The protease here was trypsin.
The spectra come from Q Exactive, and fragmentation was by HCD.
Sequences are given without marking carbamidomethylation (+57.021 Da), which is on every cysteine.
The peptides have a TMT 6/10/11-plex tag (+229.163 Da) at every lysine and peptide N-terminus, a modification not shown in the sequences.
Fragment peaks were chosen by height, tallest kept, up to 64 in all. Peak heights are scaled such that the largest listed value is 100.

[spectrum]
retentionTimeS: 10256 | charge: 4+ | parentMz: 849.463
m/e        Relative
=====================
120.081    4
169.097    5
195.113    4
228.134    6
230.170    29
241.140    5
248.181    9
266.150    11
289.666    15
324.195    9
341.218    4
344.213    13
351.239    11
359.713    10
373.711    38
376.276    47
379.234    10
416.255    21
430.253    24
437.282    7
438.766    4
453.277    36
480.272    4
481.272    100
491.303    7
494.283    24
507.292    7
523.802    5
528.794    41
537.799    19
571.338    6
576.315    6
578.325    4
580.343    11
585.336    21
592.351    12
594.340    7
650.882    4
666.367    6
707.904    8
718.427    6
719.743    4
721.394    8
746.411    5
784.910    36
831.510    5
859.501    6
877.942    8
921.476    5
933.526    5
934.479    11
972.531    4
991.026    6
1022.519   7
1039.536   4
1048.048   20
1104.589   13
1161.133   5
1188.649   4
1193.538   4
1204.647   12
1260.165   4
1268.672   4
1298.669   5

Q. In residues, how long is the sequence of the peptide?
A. 27 residues in total.

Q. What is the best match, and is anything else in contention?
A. GGHPPAIQSLINLLADNRYLTAEETDK
Confidence in the match: confident
Lower-ranked matches: none

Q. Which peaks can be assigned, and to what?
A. 376.276 is y1 | 491.303 is y2 | 592.351 is y3 | 721.394 is y4 | 921.476 is y6 | 1022.519 is y7 | 1298.669 is y9 | 784.910 is y11^2 | 877.942 is y13^2 | 934.479 is y14^2 | 991.026 is y15^2 | 1048.048 is y16^2 | 1104.589 is y17^2 | 1161.133 is y18^2 | 1204.647 is y19^2 | 1268.672 is y20^2 | 344.213 is b2 | 481.272 is b3 | 241.140 is b3^2 | 578.325 is b4 | 289.666 is b4^2 | 746.411 is b6 | 373.711 is b6^2 | 859.501 is b7 | 430.253 is b7^2 | 494.283 is b8^2 | 537.799 is b9^2 | 594.340 is b10^2 | 650.882 is b11^2 | 707.904 is b12^2 | 1039.536 is y16-17^2 | 1260.165 is y20-17^2 | 528.794 is b9-18^2 | 585.336 is b10-18^2 | 453.277 is a3 | 169.097 is PA internal | 195.113 is PP internal | 228.134 is IN internal | 266.150 is PPA internal | 341.218 is LIN internal | 379.234 is PPAI internal | 507.292 is PPAIQ internal | 230.170 is tag ion

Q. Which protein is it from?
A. Nuclear receptor coactivator 5 (NCOA5, Q9HCD5), residues 336 to 362.

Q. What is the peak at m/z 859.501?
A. For m/z 859.501, the assignment is b7: the first 7 residues (GGHPPAI), charge 1+.

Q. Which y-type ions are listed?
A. y1, y2, y3, y4, y6, y7, y9, y11, y13, y14, y15, y16, y17, y18, y19 and y20.